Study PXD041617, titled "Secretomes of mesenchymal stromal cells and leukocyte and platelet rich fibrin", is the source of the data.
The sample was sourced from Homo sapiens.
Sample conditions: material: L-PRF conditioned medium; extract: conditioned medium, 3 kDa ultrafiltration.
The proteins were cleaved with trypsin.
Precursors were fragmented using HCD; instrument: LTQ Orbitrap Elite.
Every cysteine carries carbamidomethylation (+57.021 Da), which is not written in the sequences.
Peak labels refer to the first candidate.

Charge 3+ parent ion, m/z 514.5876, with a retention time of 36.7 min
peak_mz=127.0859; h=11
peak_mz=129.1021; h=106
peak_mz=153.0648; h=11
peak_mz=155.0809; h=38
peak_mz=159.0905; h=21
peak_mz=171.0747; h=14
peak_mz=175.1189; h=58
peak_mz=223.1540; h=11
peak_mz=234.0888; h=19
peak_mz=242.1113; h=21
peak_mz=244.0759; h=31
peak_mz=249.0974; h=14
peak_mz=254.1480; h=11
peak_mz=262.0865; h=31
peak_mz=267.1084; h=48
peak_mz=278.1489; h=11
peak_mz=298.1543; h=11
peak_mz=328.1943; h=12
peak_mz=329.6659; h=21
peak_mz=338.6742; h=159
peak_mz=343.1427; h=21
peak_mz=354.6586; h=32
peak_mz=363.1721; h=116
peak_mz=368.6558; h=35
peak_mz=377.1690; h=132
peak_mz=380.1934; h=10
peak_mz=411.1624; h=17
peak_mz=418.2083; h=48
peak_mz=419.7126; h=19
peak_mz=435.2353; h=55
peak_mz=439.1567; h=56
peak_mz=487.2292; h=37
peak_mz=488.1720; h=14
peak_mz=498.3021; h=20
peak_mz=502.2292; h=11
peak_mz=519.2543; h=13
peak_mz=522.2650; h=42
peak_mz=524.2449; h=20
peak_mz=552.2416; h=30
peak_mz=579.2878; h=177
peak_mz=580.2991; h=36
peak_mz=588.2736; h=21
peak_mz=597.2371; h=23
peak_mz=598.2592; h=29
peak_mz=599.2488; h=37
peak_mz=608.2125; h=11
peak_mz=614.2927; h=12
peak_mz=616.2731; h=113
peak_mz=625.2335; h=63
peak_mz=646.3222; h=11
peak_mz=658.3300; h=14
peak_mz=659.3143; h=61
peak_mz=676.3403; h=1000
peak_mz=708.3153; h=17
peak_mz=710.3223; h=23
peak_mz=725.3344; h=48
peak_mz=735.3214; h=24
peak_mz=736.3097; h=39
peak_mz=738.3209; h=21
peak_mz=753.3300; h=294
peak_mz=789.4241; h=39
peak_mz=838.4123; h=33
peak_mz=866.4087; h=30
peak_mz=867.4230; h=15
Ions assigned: none
Candidate: unassigned